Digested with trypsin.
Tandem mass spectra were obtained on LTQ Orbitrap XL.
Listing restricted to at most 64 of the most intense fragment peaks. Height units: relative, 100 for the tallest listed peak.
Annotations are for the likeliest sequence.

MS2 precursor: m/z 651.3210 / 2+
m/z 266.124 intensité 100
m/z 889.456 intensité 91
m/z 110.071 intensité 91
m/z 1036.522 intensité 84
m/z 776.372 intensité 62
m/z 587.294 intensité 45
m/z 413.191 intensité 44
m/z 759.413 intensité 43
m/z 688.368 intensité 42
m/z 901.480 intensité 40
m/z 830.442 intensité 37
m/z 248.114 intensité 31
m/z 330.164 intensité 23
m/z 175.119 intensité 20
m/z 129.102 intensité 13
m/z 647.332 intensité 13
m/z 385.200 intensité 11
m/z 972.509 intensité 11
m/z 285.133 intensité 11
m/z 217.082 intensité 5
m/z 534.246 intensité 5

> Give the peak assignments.
175.119: y1; 534.246: y4; 647.332: y5; 776.372: y6; 889.456: y7; 1036.522: y8; 587.294: y9²⁺; 266.124: b3; 413.191: b4; 248.114: b3-H2O; 385.200: a4; 285.133: int HF; 110.071: Imm-H

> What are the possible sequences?
GAHFIELAC[Carbamidomethyl]QR, good, 90%
Likely co-fragmented peptide: TDLAAAAGLQTNR (2+), giving 217.082: b2; 330.164: b3; 759.413: y7; 830.442: y8; 901.480: y9